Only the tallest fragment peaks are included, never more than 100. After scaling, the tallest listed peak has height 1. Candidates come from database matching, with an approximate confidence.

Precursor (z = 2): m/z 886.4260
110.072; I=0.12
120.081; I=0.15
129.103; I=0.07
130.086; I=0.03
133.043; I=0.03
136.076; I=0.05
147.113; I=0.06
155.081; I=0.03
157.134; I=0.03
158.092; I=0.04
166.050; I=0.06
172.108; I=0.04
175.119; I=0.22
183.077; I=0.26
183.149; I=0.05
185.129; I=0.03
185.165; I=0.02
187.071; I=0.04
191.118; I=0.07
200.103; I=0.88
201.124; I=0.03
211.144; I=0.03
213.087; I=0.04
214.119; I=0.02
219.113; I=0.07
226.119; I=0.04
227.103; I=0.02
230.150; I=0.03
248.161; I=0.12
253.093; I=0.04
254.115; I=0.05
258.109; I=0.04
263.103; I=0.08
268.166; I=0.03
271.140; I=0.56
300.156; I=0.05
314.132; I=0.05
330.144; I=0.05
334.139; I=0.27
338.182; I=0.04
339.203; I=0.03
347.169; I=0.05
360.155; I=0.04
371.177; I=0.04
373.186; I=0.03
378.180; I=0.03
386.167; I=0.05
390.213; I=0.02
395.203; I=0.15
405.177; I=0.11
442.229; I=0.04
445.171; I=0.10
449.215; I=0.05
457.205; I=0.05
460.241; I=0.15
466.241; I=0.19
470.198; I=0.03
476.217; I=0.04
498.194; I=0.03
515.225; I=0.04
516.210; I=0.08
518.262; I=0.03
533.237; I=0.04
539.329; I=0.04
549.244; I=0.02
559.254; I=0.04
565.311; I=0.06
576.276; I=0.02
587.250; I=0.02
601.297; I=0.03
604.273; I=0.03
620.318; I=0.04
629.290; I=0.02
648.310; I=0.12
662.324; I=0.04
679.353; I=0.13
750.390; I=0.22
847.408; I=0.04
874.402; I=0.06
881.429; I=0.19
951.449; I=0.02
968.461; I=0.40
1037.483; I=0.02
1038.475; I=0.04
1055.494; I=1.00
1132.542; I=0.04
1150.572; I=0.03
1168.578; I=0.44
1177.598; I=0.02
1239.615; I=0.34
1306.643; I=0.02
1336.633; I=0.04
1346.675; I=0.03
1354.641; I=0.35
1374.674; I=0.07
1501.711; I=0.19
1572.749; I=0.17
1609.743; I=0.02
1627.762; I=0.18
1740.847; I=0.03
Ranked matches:
#1 AQAFDALSSMANVAGYR (confident)
Modified residues: none; Explained intensity: 76%; Backbone bonds with an ion: 15 of 16; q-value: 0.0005; Observed mass: 1770.837 Da
Assignments:
* 120.081 = imm(F)
* 136.076 = imm(Y)
* 157.134 = int. AL-CO
* 158.092 = y1-NH3
* 172.108 = a2
* 175.119 = y1
* 183.077 = b2-NH3
* 185.129 = int. AL
* 187.071 = int. DA
* 191.118 = int. AF-CO
* 200.103 = b2
* 201.124 = int. LS
* 214.119 = int. NV
* 219.113 = int. AF
* 254.115 = b3-NH3
* 263.103 = int. FD
* 271.140 = b3
* 300.156 = int. DAL
* 334.139 = int. AFD
* 338.182 = y2
* 347.169 = int. QAF
* 378.180 = y3-NH3
* 395.203 = y3
* 405.177 = int. AFDA
* 449.215 = y4-NH3
* 466.241 = y4
* 476.217 = y9-NH3^2
* 515.225 = b5-H2O
* 516.210 = b5-NH3
* 533.237 = b5
* 565.311 = y5
* 576.276 = y11-NH3^2
* 587.250 = b6-NH3
* 604.273 = b6
* 662.324 = y6-NH3
* 679.353 = y6
* 750.390 = y7
* 874.402 = b9-NH3
* 881.429 = y8
* 968.461 = y9
* 1037.483 = y10-H2O
* 1038.475 = y10-NH3
* 1055.494 = y10
* 1150.572 = y11-H2O
* 1168.578 = y11
* 1239.615 = y12
* 1336.633 = y13-H2O
* 1354.641 = y13
* 1501.711 = y14
* 1572.749 = y15

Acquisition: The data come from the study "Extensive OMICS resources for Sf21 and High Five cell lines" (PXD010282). The study covers Spodoptera frugiperda and Trichoplusia ni. enzyme=trypsin. These are deconvoluted peaks, so an ion of higher charge, the precursor included, can appear at its 1+ m/z.